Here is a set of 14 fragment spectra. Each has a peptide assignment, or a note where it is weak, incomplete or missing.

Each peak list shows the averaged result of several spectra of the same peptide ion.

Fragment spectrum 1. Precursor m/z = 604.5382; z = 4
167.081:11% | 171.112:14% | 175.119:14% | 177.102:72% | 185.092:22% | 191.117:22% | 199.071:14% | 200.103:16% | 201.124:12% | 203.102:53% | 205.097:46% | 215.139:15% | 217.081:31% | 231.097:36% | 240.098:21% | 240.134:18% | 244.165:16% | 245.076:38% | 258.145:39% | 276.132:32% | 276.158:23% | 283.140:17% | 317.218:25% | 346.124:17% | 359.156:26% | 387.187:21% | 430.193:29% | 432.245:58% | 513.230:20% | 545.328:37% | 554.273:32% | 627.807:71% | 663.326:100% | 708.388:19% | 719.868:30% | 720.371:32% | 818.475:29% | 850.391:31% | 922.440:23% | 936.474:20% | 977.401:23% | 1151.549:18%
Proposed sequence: TEQATTTDELAFTRPYGEQEK
Confidence: 90%
Competing matches: n/a
Explained peaks:
- int TD-H2O, 199.07
- int QA, 200.10
- a2, 203.10
- int TD, 217.08
- b2, 231.10
- int DE, 245.08
- y2-H2O, 258.15
- y2, 276.16
- int TDE, 346.12
- b3, 359.16
- y3-NH3, 387.19
- b4, 430.19
- b5-H2O, 513.23
- y9++, 554.27
- y10++, 627.81
- y11++, 663.33
- y12++, 719.87
- y12++ isotope, 720.37
- y7, 850.39
- b9, 977.40

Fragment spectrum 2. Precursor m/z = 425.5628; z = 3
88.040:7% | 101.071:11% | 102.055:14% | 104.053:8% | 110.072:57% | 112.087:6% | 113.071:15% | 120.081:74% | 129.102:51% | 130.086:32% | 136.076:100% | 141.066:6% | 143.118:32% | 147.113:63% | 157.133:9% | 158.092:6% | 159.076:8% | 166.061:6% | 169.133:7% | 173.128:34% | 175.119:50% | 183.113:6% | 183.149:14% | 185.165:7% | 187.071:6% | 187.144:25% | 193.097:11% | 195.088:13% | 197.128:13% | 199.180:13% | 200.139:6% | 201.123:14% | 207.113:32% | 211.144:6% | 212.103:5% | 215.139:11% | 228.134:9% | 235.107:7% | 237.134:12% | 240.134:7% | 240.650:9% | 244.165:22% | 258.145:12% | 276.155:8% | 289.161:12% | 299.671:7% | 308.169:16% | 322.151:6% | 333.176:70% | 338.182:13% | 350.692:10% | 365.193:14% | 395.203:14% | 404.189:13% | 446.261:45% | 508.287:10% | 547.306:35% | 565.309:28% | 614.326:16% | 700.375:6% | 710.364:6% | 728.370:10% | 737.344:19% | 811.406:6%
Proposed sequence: TVHGIGYTLGEK
Confidence: 99%
Competing matches: n/a
Explained peaks:
- E immonium, 102.06
- H immonium, 110.07
- y1-H2O, 129.10
- y1-NH3, 130.09
- Y immonium, 136.08
- y1, 147.11
- int GE-CO, 159.08
- a2, 173.13
- b2-H2O, 183.11
- int GE, 187.07
- int TL-CO, 187.14
- int HG, 195.09
- int TL-H2O, 197.13
- b2, 201.12
- int TL, 215.14
- int GIG, 228.13
- int VH, 237.13
- y2-H2O, 258.15
- y2, 276.16
- int HGI, 308.17
- y3, 333.18
- b3, 338.18
- int HGIG, 365.19
- b4, 395.20
- y4, 446.26
- b5, 508.29
- y5, 547.31
- b6, 565.31
- a7, 700.38
- y6, 710.36
- b7, 728.37
- b8-H2O, 811.41

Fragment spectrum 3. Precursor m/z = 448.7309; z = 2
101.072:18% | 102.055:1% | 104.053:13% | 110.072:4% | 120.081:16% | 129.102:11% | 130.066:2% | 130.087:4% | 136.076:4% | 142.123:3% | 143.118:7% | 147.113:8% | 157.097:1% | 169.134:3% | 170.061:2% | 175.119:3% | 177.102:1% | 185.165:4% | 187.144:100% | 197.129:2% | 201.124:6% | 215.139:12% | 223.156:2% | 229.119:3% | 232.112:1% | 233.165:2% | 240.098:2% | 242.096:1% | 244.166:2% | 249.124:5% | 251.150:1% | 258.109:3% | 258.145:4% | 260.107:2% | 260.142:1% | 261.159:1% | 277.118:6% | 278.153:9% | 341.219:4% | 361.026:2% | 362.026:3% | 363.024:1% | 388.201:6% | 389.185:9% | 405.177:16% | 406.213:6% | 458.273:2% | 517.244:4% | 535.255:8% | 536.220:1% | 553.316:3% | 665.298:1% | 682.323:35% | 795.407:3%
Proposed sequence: TLFEQMK
Confidence: 99%
Competing matches: n/a
Explained peaks:
- Q immonium, 101.07
- E immonium, 102.06
- M immonium, 104.05
- F immonium, 120.08
- y1-H2O, 129.10
- y1-NH3, 130.09
- y1, 147.11
- a2, 187.14
- b2-H2O, 197.13
- b2, 215.14
- int QM-CO, 232.11
- int LF-CO, 233.17
- int EQ-H2O, 240.10
- int FE-CO, 249.12
- int EQ, 258.11
- int QM, 260.11
- y2-H2O, 260.14
- int LF, 261.16
- int FE, 277.12
- y2, 278.15
- y3-H2O, 388.20
- y3-NH3, 389.19
- int FEQ, 405.18
- y3, 406.21
- y4-H2O, 517.24
- y4, 535.26
- int FEQM, 536.22
- y5-NH3, 665.30
- y5, 682.32
- y6, 795.41

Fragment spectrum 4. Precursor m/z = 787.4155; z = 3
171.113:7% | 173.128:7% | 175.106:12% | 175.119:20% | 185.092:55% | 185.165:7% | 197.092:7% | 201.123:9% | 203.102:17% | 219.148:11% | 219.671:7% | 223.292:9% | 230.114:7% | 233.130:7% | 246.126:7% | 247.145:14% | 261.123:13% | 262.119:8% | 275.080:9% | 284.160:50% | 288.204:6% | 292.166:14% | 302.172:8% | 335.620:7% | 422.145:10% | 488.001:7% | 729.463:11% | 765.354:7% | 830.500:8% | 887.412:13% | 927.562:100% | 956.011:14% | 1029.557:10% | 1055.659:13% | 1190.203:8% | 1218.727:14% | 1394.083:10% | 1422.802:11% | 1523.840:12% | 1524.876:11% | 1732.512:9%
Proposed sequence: TTVFN[Deamidated]C[Carbamidomethyl]LTGFYKPTGGTILLR
Confidence: 99%
Competing matches: n/a
Explained peaks:
- int TV-CO, 173.13
- a2, 175.11
- y1, 175.12
- b2-H2O, 185.09
- int TV, 201.12
- b2, 203.10
- int VF-CO, 219.15
- int VF, 247.15
- b3-H2O, 284.16
- y2, 288.20
- int YK, 292.17
- b3, 302.17
- y7, 729.46
- y8, 830.50
- y9, 927.56
- y10, 1055.66
- y11, 1218.73
- y13, 1422.80

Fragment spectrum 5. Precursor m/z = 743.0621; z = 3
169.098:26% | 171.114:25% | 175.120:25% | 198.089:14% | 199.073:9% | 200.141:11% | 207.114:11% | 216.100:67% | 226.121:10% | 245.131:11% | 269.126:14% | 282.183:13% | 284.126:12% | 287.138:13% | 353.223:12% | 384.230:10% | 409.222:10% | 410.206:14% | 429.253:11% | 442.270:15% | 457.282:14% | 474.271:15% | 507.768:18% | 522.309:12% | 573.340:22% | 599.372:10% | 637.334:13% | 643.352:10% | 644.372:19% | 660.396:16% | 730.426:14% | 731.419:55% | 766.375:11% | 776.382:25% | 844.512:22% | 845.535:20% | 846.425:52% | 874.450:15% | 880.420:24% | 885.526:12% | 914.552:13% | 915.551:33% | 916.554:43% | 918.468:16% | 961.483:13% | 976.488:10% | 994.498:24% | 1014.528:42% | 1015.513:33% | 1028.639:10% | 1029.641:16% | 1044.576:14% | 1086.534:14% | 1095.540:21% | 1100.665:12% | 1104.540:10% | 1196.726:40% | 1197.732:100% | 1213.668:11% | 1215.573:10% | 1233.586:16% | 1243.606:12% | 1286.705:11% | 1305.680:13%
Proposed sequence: TKNIPFLAVDNPADSAVEAVR
Confidence: 98%
Competing matches: n/a
Explained peaks:
- y1, 175.12
- int PAD, 284.13
- int PFLA, 429.25
- b4, 457.28
- y4, 474.27
- y10++, 507.77
- y5, 573.34
- int PFLAVD, 643.35
- y6, 644.37
- b8, 885.53
- y10, 1014.53
- b11, 1213.67
- y12, 1243.61

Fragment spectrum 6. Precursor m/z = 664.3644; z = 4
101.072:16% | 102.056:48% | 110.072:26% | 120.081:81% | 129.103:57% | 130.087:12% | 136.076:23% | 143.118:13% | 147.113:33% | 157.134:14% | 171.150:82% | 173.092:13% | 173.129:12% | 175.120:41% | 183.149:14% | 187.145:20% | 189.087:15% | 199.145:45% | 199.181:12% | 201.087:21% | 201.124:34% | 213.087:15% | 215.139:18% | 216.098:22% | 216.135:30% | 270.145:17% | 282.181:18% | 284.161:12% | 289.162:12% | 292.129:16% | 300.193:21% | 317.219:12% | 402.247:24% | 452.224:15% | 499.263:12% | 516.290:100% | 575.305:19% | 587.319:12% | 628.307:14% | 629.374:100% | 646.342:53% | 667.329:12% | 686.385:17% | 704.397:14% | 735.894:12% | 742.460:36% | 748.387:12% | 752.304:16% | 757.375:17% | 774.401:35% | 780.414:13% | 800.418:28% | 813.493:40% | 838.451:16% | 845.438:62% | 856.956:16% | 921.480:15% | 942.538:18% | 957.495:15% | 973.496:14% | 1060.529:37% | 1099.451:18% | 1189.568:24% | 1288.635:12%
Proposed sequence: TSVSKPDINKATLDELEALLNINR
Confidence: 90%
Competing matches: n/a
Explained peaks:
- E immonium, 102.06
- y1, 175.12
- b2, 189.09
- b3-H2O, 270.15
- y2, 289.16
- y3, 402.25
- y4-NH3, 499.26
- y4, 516.29
- y5, 629.37
- b14++, 735.89
- y6, 742.46
- b15++, 800.42
- y7, 813.49
- b16++, 856.96
- b17++, 921.48
- y8, 942.54

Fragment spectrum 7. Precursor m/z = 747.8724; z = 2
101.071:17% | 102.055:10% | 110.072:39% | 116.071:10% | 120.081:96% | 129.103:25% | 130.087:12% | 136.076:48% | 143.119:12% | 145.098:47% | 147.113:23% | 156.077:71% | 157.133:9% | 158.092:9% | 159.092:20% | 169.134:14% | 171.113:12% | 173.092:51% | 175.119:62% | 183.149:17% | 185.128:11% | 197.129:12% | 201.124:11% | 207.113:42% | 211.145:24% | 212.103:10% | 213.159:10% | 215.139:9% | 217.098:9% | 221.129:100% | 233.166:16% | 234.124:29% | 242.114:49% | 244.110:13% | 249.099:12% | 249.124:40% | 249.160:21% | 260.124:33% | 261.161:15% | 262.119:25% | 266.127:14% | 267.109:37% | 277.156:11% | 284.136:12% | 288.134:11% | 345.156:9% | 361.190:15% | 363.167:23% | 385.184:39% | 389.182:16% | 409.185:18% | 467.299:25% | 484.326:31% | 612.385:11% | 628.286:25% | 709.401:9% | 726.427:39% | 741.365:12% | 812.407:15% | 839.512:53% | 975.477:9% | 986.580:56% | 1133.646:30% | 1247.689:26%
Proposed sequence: TASFLYALGWTQH
Confidence: 99%
Competing matches: n/a
Explained peaks:
- Q immonium, 101.07
- H immonium, 110.07
- F immonium, 120.08
- Y immonium, 136.08
- a2, 145.10
- y1, 156.08
- W immonium, 159.09
- b2, 173.09
- b3-H2O, 242.11
- b3, 260.12
- y2-H2O, 266.13
- y2-NH3, 267.11
- y2, 284.14
- int GWT, 345.16
- y3, 385.18
- b4-H2O, 389.18
- y5, 628.29
- y6, 741.37
- y7, 812.41
- y8, 975.48

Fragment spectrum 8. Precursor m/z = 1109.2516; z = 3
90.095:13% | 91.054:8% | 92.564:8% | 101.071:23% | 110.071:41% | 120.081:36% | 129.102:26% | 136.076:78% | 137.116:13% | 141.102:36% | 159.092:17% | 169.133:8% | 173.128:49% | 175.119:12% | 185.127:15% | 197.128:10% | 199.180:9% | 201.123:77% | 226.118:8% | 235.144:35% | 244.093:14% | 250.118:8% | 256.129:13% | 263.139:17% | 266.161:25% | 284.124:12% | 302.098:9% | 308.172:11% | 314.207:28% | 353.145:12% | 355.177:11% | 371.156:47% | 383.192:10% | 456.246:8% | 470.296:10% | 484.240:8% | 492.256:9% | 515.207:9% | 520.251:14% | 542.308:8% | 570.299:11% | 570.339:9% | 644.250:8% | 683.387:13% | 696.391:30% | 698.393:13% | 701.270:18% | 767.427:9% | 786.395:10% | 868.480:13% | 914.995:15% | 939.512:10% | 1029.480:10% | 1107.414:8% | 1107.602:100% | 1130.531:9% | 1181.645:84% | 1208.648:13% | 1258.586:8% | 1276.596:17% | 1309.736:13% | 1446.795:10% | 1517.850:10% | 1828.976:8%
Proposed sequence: TVILNEGDFVVFYPGEVHKPLCAVGAPAQVR
Confidence: 90%
Competing matches: n/a
Explained peaks:
- Q immonium, 101.07
- H immonium, 110.07
- F immonium, 120.08
- Y immonium, 136.08
- a2, 173.13
- y1, 175.12
- b2, 201.12
- int GAP, 226.12
- int PGE, 284.12
- int EGD, 302.10
- b3, 314.21
- int PGEV, 383.19
- int PGEVH, 520.25
- y5, 570.34
- y7, 698.39
- y18++, 915.00
- y12, 1181.65
- y13, 1309.74
- y14, 1446.80
- y18, 1828.98

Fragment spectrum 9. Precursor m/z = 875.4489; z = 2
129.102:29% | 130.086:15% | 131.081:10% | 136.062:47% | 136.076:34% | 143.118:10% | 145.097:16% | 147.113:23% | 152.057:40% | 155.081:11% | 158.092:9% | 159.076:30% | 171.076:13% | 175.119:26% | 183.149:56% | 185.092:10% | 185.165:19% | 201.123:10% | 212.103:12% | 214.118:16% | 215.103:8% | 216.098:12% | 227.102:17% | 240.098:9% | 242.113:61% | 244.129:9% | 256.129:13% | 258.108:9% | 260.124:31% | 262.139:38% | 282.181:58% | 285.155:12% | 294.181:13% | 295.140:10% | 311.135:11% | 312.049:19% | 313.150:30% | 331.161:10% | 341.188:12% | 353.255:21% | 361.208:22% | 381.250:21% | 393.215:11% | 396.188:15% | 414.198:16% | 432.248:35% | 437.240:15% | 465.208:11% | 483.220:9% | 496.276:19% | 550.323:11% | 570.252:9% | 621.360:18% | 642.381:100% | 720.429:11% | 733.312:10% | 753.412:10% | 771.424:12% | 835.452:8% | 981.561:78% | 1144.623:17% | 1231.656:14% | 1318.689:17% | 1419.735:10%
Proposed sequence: TGTATSSYPLEPIAVDK
Confidence: 99%
Competing matches: n/a
Explained peaks:
- y1-H2O, 129.10
- y1-NH3, 130.09
- a2, 131.08
- Y immonium, 136.08
- y1, 147.11
- b2, 159.08
- int VD, 215.10
- int EP, 227.10
- b3-H2O, 242.11
- y2-H2O, 244.13
- b3, 260.12
- y2, 262.14
- int PIA, 282.18
- b4-H2O, 313.15
- b4, 331.16
- y3, 361.21
- int PIAV, 381.25
- b5-H2O, 414.20
- y4, 432.25
- int PLEP, 437.24
- int PIAVD, 496.28
- int PLEPI, 550.32
- int PLEPIA, 621.36
- y6, 642.38
- y7-H2O, 753.41
- y7, 771.42
- y9, 981.56
- y10, 1144.62
- y11, 1231.66
- y13, 1419.74

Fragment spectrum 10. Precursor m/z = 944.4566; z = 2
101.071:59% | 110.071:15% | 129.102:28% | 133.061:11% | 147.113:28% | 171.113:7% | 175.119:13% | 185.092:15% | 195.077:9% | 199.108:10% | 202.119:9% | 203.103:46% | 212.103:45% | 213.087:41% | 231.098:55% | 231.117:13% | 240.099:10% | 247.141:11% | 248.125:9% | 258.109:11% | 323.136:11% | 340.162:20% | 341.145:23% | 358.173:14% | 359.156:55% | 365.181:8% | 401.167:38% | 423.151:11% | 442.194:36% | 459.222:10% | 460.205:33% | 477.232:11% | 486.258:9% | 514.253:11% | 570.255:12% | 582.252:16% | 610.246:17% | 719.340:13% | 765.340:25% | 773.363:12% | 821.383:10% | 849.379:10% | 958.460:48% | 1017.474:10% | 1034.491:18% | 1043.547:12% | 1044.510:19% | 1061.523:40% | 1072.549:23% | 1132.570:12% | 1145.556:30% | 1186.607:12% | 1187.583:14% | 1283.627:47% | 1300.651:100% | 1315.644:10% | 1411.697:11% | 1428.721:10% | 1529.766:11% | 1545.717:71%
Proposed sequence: TEQTQPAAPAKPTSDIPN with a sodium ion in place of a proton (+21.982 Da); the site is not settled
Confidence: 99%
Competing matches: n/a
Explained peaks:
- Q immonium, 101.07
- y1, 133.06
- int PT-CO, 171.11
- int PT, 199.11
- a2, 203.10
- y2-H2O, 212.10
- b2-H2O, 213.09
- b2, 231.10
- int EQ-H2O, 240.10
- int EQ, 258.11
- int QTQ-H2O, 340.16
- b3-H2O, 341.15
- int QTQ, 358.17
- b3, 359.16
- int PTSD[Cation:Na], 423.15
- b4-H2O, 442.19
- b4, 460.21
- b5-H2O, 570.26
- y7, 765.34
- b15++, 773.36
- y10, 1061.52
- y11, 1132.57
- y13-NH3, 1283.63
- y13, 1300.65
- y14-NH3, 1411.70
- y14, 1428.72
- y15, 1529.77
- b15, 1545.72

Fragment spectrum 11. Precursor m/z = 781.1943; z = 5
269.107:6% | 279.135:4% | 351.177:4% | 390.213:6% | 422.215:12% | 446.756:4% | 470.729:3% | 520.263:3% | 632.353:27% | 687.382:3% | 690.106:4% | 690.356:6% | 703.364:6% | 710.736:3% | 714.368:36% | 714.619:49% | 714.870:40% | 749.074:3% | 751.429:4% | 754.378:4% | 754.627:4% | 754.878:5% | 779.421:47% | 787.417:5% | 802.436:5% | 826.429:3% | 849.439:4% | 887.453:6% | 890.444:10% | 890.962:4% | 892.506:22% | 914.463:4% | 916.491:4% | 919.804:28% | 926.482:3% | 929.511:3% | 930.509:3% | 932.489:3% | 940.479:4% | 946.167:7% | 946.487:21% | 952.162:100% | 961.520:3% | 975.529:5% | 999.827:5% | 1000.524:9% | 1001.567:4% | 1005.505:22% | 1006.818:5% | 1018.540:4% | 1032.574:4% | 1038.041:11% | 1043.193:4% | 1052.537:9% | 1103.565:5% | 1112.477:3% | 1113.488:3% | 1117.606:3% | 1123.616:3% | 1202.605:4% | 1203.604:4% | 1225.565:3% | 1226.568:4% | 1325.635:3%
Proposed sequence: SRTHLTEDVIN[Deamidated]AAEKLVAIGC[Carbamidomethyl]FC[Carbamidomethyl]IGTNQVDLDAAAK
Confidence: 85%
Competing matches: n/a
Explained peaks:
- b8++, 470.73
- b9++, 520.26
- y7, 703.36
- y8, 802.44
- b25+++, 919.80
- y9, 930.51
- b18++, 975.53
- y12, 1202.61
- y12 isotope, 1203.60

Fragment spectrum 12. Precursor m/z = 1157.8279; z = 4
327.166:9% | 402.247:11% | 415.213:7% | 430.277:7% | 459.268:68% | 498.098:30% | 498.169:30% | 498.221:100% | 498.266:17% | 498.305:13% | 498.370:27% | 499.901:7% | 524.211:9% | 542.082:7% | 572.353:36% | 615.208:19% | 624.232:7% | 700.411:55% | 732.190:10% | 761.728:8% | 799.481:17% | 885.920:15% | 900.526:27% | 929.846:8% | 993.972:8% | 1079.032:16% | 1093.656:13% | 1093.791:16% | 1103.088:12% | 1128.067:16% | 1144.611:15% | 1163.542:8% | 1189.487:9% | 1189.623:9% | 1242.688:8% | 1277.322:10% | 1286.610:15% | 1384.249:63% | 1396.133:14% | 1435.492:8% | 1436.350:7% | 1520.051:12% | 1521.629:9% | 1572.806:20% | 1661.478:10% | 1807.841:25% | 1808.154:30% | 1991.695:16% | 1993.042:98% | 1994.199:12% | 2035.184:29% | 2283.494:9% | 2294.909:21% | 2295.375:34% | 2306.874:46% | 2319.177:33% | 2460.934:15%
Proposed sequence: STAALAETTPTTVN[Deamidated]GGTVHFKGEVVNAAC[Carbamidomethyl]AVDAGSVDQTVQLGQVR
Confidence: 50%
Competing matches: STAALAETTPTTVNGGTVHFKGEVVN[Deamidated]AAC[Carbamidomethyl]AVDAGSVDQTVQLGQVR, 10%
Explained peaks, assuming the first:
- y3, 402.25
- int LAET, 415.21
- y4, 459.27
- y5, 572.35
- y6, 700.41
- y7, 799.48
- y8, 900.53
- y11, 1242.69
- y15, 1572.81

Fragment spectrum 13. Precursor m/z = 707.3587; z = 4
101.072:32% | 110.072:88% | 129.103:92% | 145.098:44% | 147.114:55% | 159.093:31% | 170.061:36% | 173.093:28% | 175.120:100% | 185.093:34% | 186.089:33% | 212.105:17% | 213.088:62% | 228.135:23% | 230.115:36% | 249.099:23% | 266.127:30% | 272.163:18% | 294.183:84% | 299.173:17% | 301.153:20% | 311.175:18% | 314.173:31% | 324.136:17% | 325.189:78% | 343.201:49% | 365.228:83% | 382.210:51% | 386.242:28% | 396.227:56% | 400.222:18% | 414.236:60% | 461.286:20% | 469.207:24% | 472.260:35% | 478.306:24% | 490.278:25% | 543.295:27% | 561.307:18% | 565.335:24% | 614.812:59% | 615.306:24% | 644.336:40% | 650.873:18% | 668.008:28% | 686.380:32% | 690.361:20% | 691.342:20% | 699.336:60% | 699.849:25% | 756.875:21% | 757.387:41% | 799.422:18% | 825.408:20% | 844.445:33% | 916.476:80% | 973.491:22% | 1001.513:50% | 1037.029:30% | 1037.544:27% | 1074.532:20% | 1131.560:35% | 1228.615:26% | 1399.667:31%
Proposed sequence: TAPDAGQIAPALAHIGPESTESNHSAKR
Confidence: 90%
Competing matches: n/a
Explained peaks:
- Q immonium, 101.07
- H immonium, 110.07
- a2, 145.10
- b2, 173.09
- y1, 175.12
- int GQI, 299.17
- y7++, 400.22
- y4, 461.29
- int PDAGQ, 469.21
- int PALAH, 490.28
- y19+++, 668.01
- y13-H2O++, 691.34
- y14++, 756.88
- y7, 799.42
- b9, 825.41
- y19++, 1001.51
- y20++, 1037.03
- y20++ isotope, 1037.54
- y13, 1399.67

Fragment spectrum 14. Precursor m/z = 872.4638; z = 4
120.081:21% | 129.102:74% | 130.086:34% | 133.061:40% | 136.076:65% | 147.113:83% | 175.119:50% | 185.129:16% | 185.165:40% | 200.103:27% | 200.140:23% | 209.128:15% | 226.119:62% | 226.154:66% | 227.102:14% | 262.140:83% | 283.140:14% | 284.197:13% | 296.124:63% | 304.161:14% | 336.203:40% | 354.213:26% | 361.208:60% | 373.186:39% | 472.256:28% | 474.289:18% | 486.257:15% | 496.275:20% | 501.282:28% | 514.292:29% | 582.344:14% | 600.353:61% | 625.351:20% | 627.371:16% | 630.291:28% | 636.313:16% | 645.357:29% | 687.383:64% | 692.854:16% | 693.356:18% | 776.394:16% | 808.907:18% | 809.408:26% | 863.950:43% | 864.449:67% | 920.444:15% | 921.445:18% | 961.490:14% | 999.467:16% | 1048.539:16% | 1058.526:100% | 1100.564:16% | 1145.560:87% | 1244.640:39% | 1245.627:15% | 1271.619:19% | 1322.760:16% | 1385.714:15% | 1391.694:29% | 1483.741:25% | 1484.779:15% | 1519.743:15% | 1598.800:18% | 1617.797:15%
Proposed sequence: TDLVEAMAKTGAVIN[Deamidated]VKKPQFVSPGQMGNIVDK
Confidence: 90%
Competing matches: n/a
Explained peaks:
- F immonium, 120.08
- y1-H2O, 129.10
- y1-NH3, 130.09
- y1, 147.11
- y2, 262.14
- int PGQ, 283.14
- int AVI, 284.20
- int KPQ, 354.21
- y3, 361.21
- int PQF, 373.19
- int PQFV, 472.26
- y4, 474.29
- int KPQF, 501.28
- y6, 645.36
- y7, 776.39
- y15++, 808.91
- y15++ isotope, 809.41
- y16-H2O++, 863.95
- y16-NH3++, 864.45
- y9, 961.49
- y10, 1058.53
- y11, 1145.56
- y12, 1244.64
- y12 isotope, 1245.63
- y13, 1391.69
- y14, 1519.74
- y15-H2O, 1598.80

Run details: The sample is from Escherichia coli. Acquired with HCD fragmentation.